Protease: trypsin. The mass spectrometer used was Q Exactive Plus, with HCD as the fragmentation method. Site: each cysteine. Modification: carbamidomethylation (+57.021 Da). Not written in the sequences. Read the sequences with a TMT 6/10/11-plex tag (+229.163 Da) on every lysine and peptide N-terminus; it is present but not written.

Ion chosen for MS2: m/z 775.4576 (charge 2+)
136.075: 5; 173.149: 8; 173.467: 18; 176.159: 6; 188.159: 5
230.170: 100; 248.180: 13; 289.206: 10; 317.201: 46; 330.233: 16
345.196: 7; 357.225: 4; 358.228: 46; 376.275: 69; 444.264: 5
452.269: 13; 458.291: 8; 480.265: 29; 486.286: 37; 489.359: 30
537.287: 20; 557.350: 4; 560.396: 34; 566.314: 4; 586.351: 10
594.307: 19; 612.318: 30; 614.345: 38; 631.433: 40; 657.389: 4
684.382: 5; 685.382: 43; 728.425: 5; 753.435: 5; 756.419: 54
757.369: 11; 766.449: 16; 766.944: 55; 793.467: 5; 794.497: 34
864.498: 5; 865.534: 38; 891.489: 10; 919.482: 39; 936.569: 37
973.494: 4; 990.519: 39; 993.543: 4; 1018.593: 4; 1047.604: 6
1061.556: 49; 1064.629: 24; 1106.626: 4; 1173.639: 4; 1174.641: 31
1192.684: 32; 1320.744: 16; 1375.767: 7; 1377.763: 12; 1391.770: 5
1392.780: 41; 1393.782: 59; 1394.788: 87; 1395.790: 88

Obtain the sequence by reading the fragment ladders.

Precursor (2+) at m/z 775.4576: neutral mass 1548.901 Da.

From the C-terminus, the y series, with water plus one proton (19.018) as its origin:
y1 376.275: +357.257 = K(+229.16)
y2 489.359: +113.084 = L/I
y3 560.396: +71.037 = A
y4 631.433: +71.037 = A
y5 794.497: +163.064 = Y
y6 865.534: +71.037 = A
y7 936.569: +71.035 = A
y8 1064.629: +128.060 = Q
y9 1192.684: +128.055 = Q
Last y ion to MH+: 357.22 = Q with the terminal +229.16

b ions, from the N-terminus, starting at a proton (1.007):
b1 358.228: +357.221 = Q with the terminal +229.16
b2 486.286: +128.058 = Q
b3 614.345: +128.059 = Q
b4 685.382: +71.037 = A
b5 756.419: +71.037 = A
b6 919.482: +163.063 = Y
b7 990.519: +71.037 = A
b8 1061.556: +71.037 = A
b9 1174.641: +113.085 = L/I
Last b ion to whole peptide (MH+, less water): 357.26 = K(+229.16)

Calculated mass 1548.903 Da; matched peptide QQQAAYAAIK. The steps do not tell L from I, so the letters chosen there are not shown by the ladders.

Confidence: very strong
Peak labels: 136.08 = Imm-Y, 230.17 = whole tag, 330.23 = a1, 358.23 = b1, 376.28 = y1, 458.29 = a2, 486.29 = b2, 489.36 = y2, 560.40 = y3, 586.35 = a3, 614.35 = b3, 631.43 = y4, 657.39 = a4, 685.38 = b4, 728.43 = a5, 756.42 = b5, 766.45 = precursor-H2O(2+), 766.94 = precursor-NH3(2+), 794.50 = y5, 865.53 = y6, 891.49 = a6, 919.48 = b6, 936.57 = y7, 973.49 = b7-NH3, 990.52 = b7, 1047.60 = y8-NH3, 1061.56 = b8, 1064.63 = y8, 1174.64 = b9, 1192.68 = y9